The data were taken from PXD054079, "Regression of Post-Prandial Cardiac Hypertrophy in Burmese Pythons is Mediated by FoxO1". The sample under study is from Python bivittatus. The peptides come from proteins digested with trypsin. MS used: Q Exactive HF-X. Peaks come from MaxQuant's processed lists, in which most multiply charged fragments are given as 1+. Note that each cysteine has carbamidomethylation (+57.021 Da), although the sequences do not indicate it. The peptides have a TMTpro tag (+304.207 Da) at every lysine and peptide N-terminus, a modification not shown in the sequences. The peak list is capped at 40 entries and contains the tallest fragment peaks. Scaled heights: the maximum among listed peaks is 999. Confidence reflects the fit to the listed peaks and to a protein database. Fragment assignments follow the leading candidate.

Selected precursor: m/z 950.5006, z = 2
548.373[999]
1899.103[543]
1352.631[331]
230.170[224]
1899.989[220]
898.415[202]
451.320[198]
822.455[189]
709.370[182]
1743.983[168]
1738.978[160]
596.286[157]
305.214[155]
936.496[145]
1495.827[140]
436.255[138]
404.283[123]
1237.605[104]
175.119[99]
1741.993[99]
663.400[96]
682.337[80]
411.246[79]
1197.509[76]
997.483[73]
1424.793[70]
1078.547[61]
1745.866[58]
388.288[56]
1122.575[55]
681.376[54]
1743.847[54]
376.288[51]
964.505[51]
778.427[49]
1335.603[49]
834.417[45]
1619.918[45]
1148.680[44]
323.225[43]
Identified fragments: y1 451.320; y2 548.373; y3 663.400; y4 778.427; y5 964.505; y6 1078.547; b1 436.255; b2 596.286; b3 709.370; b4 822.455; b5 936.496; b6 1122.575; b7 1237.605; b8 1352.631; b8-NH3 1335.603; a3 681.376; precursor 1899.989; intact tag 305.214
Proposed peptide: MCLLNWDDPK (confident)
PTMs: only the fixed ones
Formula: C72[13C]14H136N16[15N]4O23S2
Calculated monoisotopic mass: 1898.9880 Da
Bonds covered: 9 of 9
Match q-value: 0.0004
Protein match: Titin (TTN, A0A9F5I8Y1)
Precursor neutral mass: 1898.987 Da